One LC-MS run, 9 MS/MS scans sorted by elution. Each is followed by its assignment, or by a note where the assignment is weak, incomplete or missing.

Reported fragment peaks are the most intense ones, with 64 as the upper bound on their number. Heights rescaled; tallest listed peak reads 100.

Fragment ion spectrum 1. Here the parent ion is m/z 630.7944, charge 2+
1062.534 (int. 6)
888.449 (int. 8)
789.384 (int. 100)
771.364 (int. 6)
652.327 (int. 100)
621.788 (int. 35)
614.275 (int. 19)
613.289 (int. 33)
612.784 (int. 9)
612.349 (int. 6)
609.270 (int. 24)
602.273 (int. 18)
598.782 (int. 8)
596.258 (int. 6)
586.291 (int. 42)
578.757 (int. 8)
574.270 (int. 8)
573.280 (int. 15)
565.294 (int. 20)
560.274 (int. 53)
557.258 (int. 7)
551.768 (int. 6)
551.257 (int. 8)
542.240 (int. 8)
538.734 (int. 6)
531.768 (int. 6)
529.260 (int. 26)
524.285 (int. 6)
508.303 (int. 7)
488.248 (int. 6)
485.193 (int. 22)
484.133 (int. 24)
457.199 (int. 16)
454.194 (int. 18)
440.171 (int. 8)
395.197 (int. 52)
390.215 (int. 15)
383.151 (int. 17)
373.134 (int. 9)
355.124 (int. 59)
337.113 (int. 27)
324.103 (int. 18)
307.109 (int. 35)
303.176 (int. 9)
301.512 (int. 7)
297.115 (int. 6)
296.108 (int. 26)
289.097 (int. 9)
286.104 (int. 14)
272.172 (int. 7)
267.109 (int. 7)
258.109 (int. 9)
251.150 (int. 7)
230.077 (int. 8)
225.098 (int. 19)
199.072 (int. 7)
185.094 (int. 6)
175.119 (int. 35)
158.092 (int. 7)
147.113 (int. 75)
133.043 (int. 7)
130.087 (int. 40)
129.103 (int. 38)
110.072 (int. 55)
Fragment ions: [(175.119, "y1"), (565.294, "y5"), (652.327, "y6"), (789.384, "y7"), (395.197, "y7 2+"), (888.449, "y8"), (488.248, "y9 2+"), (531.768, "y10 2+"), (560.274, "y11 2+"), (199.072, "b2"), (286.104, "b3"), (373.134, "b4"), (609.270, "b6"), (158.092, "y1-NH3"), (355.124, "b4-H2O"), (454.194, "b5-H2O"), (258.109, "a3"), (621.788, "parent-H2O 2+"), (225.098, "HS internal"), (110.072, "imm(H)")]
Possible peptides:
1) [+26.0157]-DGSSVHSTTSTR - probable, 85%
Observed mass: 1259.574 Da

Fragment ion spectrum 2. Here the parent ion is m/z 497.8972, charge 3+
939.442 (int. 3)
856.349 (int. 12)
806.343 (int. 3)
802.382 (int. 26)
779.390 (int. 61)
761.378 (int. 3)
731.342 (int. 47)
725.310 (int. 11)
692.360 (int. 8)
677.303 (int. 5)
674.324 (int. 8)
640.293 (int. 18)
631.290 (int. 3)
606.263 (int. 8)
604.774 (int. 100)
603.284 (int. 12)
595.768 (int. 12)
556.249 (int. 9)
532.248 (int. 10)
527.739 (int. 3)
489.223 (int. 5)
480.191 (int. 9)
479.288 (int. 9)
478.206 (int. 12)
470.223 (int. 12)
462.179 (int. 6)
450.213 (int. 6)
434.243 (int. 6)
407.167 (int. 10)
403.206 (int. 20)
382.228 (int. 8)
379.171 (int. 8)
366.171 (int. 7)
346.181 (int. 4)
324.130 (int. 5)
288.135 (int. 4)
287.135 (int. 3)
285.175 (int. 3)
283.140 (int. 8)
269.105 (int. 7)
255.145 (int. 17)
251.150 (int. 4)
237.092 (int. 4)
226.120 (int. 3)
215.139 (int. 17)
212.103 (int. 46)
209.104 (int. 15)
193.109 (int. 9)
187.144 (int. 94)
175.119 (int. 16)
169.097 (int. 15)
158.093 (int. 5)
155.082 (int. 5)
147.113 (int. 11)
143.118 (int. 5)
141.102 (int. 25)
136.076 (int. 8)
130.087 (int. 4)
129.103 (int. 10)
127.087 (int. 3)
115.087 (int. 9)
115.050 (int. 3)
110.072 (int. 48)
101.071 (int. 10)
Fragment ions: [(175.119, "y1"), (346.181, "y4"), (403.206, "y5"), (532.248, "y6"), (603.284, "y7"), (674.324, "y8"), (731.342, "y9"), (802.382, "y10"), (939.442, "y11"), (470.223, "y11 2+"), (527.739, "y12 2+"), (556.249, "y13 2+"), (604.774, "y14 2+"), (640.293, "y15 2+"), (115.050, "b2"), (212.103, "b3"), (283.140, "b4"), (158.093, "y1-NH3"), (595.768, "y14-H2O 2+"), (631.290, "y15-H2O 2+"), (255.145, "a4"), (127.087, "GP-CO internal"), (141.102, "PA-CO internal"), (155.082, "GP internal"), (169.097, "PA internal"), (209.104, "HA internal"), (226.120, "GPA internal"), (324.130, "DHA internal"), (407.167, "PGDH internal"), (478.206, "PGDHA internal"), (110.072, "imm(H)")]
Possible peptides:
1) GGPAPGDHAGAAEGGGGR via the M+1 peak - confident, 99%
Molecular formula: C59H91N23O23; Observed mass: 1490.670 Da (M+1 peak)

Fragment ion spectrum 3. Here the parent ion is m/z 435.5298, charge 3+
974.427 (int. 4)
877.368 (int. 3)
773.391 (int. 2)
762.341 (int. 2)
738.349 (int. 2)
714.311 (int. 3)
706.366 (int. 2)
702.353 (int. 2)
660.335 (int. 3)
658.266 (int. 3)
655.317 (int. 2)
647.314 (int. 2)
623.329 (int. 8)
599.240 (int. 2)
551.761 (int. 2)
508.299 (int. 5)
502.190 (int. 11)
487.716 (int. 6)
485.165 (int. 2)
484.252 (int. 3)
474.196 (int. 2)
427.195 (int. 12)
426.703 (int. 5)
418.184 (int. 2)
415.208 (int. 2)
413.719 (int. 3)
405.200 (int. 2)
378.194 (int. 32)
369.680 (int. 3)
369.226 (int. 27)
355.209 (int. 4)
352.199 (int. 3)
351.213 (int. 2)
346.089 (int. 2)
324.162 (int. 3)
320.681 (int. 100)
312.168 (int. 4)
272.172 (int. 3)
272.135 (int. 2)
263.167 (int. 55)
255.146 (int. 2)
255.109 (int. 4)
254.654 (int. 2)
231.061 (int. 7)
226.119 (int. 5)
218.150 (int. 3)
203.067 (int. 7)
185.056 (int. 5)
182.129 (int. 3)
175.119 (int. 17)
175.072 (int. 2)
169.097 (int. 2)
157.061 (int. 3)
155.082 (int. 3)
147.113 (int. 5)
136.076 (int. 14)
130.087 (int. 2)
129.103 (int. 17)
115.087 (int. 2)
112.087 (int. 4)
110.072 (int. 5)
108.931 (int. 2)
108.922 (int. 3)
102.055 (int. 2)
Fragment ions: [(147.113, "y1"), (218.150, "y2"), (355.209, "y3"), (484.252, "y4"), (647.314, "y5"), (324.162, "y5 2+"), (762.341, "y6"), (877.368, "y7"), (974.427, "y8"), (487.716, "y8 2+"), (551.761, "y9 2+"), (203.067, "b2"), (658.266, "b6"), (129.103, "y1-H2O"), (130.087, "y1-NH3"), (185.056, "b2-H2O"), (175.072, "a2"), (102.055, "imm(E)"), (110.072, "imm(H)"), (136.076, "imm(Y)")]
Possible peptides:
1) SDKPDDYEHAK - confident, 99%
Molecular formula: C55H81N15O22; Observed mass: 1303.568 Da

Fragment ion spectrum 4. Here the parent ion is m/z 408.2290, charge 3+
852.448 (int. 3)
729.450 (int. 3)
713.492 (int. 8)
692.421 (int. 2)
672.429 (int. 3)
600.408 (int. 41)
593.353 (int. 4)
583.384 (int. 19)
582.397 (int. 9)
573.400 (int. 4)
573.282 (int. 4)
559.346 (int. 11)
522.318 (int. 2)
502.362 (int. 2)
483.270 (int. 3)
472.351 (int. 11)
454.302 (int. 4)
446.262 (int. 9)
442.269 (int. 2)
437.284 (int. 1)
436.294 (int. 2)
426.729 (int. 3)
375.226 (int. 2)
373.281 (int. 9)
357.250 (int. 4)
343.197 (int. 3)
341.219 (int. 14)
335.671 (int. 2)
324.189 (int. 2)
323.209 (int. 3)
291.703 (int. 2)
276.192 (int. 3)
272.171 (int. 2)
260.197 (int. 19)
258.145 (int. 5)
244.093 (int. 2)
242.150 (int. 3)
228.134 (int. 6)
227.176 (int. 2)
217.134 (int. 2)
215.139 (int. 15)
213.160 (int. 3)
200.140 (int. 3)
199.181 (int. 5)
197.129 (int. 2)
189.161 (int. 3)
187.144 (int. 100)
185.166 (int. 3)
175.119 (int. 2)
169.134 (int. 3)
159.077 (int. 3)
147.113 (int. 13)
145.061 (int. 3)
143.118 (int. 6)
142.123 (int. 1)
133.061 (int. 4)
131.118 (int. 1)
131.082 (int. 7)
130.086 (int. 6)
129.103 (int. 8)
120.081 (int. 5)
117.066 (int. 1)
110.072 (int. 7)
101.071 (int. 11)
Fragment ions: [(175.119, "y1"), (272.171, "y2"), (522.318, "y4"), (593.353, "y5"), (692.421, "y6"), (852.448, "y7"), (426.729, "y7 2+"), (483.270, "y8 2+"), (159.077, "b2"), (258.145, "b3"), (131.082, "a2"), (110.072, "imm(H)")]
Possible peptides:
1) SAVLC[+57.0215]VAHLPR - probable, 90%
Molecular formula: C53H91N17O14S; Observed mass: 1221.665 Da

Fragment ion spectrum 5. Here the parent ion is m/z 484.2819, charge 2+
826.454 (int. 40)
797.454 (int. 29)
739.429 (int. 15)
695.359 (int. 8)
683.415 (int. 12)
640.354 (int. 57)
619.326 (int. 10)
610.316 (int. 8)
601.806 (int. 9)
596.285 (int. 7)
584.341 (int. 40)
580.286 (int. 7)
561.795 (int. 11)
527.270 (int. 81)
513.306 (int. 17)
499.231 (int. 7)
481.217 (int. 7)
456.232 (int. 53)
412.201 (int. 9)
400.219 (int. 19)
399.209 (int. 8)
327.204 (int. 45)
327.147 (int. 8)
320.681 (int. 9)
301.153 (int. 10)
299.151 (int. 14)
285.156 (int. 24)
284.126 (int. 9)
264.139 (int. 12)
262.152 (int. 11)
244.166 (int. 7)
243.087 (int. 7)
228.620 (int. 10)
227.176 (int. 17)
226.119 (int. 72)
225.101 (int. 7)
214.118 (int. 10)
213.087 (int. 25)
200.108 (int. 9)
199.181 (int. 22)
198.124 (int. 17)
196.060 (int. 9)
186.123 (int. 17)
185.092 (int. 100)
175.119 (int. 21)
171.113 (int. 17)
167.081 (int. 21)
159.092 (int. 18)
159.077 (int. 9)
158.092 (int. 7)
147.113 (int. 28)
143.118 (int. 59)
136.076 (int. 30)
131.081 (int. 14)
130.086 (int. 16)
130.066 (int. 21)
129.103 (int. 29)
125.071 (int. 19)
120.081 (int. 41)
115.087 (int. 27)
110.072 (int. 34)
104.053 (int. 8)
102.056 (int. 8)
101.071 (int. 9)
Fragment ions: [(147.113, "y1"), (301.153, "y3"), (400.219, "y4"), (513.306, "y5"), (584.341, "y6"), (683.415, "y7"), (797.454, "y8"), (171.113, "b2"), (285.156, "b3"), (129.103, "y1-H2O"), (130.086, "y1-NH3"), (186.123, "y2-H2O"), (284.126, "y3-NH3"), (143.118, "a2"), (327.204, "INV internal")]
Possible peptides:
1) GINVALVN[-17.0265]GK - likely, 75%
Observed mass: 966.549 Da

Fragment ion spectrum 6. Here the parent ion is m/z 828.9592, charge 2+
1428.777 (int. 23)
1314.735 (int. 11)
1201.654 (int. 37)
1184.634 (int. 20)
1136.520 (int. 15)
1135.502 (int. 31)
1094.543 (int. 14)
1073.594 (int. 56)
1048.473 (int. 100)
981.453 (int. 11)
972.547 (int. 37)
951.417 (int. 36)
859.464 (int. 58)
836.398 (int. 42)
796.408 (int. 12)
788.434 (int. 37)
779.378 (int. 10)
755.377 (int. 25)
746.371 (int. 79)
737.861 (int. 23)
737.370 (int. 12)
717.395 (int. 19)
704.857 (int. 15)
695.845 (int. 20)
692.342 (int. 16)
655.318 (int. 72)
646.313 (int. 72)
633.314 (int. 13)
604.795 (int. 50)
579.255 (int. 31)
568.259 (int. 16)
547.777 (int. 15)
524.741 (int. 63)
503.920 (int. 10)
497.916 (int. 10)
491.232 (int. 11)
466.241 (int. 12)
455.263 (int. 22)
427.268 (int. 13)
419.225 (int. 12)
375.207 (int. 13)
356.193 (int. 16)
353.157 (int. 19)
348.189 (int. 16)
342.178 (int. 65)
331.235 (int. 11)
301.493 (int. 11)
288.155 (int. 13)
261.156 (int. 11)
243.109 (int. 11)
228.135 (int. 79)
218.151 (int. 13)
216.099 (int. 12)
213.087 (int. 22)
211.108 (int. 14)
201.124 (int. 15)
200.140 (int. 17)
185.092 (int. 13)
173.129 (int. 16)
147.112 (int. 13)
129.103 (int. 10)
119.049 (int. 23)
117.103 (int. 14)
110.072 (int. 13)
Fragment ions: [(147.112, "y1"), (218.151, "y2"), (331.235, "y3"), (717.395, "y7"), (788.434, "y8"), (859.464, "y9"), (972.547, "y10"), (1073.594, "y11"), (1201.654, "y12"), (1314.735, "y13"), (1428.777, "y14"), (228.135, "b2"), (342.178, "b3"), (455.263, "b4"), (129.103, "y1-H2O"), (201.124, "y2-NH3"), (1184.634, "y12-NH3"), (211.108, "b2-NH3"), (200.140, "a2"), (427.268, "a4"), (356.193, "QNL internal")]
Possible peptides:
1) VQNLQTLAANNSALAK via the M+1 peak - confident, 99%
Molecular formula: C70H122N22O24; Observed mass: 1655.904 Da (M+1 peak)

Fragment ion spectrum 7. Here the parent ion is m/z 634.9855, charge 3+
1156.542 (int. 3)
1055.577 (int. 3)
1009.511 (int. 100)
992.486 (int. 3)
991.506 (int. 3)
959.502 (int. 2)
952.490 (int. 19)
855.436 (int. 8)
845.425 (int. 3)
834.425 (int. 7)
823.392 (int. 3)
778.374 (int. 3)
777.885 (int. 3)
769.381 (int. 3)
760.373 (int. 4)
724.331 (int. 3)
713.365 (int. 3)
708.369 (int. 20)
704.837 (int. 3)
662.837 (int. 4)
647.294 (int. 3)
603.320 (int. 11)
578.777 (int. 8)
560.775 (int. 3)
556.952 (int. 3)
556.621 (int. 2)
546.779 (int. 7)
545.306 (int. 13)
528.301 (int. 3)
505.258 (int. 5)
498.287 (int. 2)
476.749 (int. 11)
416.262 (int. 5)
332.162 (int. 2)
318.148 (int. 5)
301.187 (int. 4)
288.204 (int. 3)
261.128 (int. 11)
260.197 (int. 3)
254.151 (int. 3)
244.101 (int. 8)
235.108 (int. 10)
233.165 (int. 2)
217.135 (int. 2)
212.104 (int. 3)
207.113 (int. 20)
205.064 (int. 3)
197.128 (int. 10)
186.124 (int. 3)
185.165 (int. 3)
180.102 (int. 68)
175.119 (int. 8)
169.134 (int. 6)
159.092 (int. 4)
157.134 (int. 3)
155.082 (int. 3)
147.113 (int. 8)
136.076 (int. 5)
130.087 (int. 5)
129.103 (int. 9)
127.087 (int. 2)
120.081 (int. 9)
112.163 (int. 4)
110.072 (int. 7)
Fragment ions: [(147.113, "y1"), (260.197, "y2"), (959.502, "y9"), (662.837, "y12 2+"), (713.365, "y13 2+"), (777.885, "y14 2+"), (834.425, "y15 2+"), (556.621, "y15 3+"), (235.108, "b2"), (129.103, "y1-H2O"), (130.087, "y1-NH3"), (545.306, "y5-H2O"), (769.381, "y14-NH3 2+"), (207.113, "a2"), (110.072, "imm(H)"), (120.081, "imm(F)"), (556.952, "y15 3+ isotope")]
Possible peptides:
1) SFLETHDLTSHATMAIK via the M+1 peak - probable, 90%
Molecular formula: C83H132N22O27S; Observed mass: 1901.935 Da (M+1 peak)

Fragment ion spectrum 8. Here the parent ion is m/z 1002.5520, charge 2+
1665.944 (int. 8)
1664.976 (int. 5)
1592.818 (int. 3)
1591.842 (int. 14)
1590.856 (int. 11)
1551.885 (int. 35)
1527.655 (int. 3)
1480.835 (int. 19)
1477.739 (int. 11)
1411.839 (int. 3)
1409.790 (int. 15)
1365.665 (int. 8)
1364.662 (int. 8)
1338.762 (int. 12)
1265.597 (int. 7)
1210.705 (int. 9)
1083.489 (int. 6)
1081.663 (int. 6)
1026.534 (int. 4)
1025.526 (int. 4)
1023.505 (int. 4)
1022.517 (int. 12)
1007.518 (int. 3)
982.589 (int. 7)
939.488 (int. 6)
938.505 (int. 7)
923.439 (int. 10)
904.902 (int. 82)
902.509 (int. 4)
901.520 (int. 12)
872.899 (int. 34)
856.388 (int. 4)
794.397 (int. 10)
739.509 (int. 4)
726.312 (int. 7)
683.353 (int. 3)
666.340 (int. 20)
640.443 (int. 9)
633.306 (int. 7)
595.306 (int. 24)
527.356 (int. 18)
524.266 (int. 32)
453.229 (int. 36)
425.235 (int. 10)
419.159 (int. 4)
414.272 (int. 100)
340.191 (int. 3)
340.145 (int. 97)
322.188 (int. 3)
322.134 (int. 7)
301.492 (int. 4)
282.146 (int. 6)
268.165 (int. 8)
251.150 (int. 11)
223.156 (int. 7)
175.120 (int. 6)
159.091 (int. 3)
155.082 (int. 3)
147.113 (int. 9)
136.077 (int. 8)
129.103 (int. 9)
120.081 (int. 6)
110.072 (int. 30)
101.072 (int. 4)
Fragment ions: [(147.113, "y1"), (414.272, "y4"), (527.356, "y5"), (640.443, "y6"), (739.509, "y7"), (982.589, "y9"), (1081.663, "y10"), (1210.705, "y11"), (1338.762, "y12"), (1409.790, "y13"), (1480.835, "y14"), (1551.885, "y15"), (1664.976, "y16"), (901.520, "y17 2+"), (340.145, "b3"), (453.229, "b4"), (524.266, "b5"), (595.306, "b6"), (666.340, "b7"), (794.397, "b8"), (923.439, "b9"), (1022.517, "b10"), (1265.597, "b12"), (633.306, "b12 2+"), (1364.662, "b13"), (1477.739, "b14"), (1590.856, "b15"), (129.103, "y1-H2O"), (322.134, "b3-H2O"), (425.235, "a4"), (155.082, "PG internal"), (223.156, "HI-CO internal"), (251.150, "HI internal"), (268.165, "LPG internal"), (322.188, "HIA internal"), (101.072, "imm(Q)"), (110.072, "imm(H)"), (1365.665, "b13 isotope")]
Possible peptides:
1) AMHIAAAQEVNEVLLPGLK - confident, 99%
Molecular formula: C89H150N24O26S; Observed mass: 2003.089 Da

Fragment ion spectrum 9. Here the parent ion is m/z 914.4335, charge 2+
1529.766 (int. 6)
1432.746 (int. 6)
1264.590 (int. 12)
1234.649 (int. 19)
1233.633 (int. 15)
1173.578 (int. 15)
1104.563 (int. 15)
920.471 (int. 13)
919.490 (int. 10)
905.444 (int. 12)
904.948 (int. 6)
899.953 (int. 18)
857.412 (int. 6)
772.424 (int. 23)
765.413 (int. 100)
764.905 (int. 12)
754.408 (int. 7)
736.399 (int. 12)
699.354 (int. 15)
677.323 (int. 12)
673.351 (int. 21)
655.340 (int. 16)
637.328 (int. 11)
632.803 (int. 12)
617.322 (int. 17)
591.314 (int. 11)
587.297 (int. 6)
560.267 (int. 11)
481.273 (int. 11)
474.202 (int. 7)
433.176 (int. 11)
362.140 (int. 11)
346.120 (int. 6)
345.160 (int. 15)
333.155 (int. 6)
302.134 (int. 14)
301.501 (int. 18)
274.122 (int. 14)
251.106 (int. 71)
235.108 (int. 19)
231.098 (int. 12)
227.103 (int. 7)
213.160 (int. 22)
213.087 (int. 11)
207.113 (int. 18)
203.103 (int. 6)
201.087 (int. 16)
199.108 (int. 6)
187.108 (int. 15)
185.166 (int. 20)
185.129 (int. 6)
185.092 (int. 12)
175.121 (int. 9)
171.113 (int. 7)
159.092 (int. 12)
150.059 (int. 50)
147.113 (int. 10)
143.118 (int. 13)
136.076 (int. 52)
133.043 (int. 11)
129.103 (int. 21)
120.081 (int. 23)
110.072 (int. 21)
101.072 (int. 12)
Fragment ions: [(150.059, "y1"), (251.106, "y2"), (213.160, "b2"), (673.351, "b8"), (772.424, "b9"), (919.490, "b10"), (1104.563, "b12"), (1264.590, "b13"), (362.140, "y3-H2O"), (433.176, "y4-H2O"), (655.340, "b8-H2O"), (754.408, "b9-H2O"), (185.166, "a2"), (302.134, "AET internal"), (333.155, "FGQ internal"), (345.160, "C[+57.0215]LA internal"), (346.120, "GQC[+57.0215] internal"), (474.202, "C[+57.0215]LAE internal"), (101.072, "imm(Q)"), (120.081, "imm(F)"), (133.043, "imm(C(cam))")]
Possible peptides:
1) VLGSTSGAVFGQC[+57.0215]LAETM - probable, 90%
Molecular formula: C77H126N20O27S2; Observed mass: 1826.852 Da

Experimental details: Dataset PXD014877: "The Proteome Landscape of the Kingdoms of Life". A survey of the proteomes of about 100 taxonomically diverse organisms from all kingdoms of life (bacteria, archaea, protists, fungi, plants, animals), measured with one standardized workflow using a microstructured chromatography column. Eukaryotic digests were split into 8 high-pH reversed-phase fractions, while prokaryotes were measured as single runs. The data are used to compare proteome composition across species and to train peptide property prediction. The sample: organism: Gallus gallus; fraction: high-pH fraction 7. The peptides come from proteins digested with trypsin. Tandem mass spectra were obtained on Q Exactive by means of HCD fragmentation.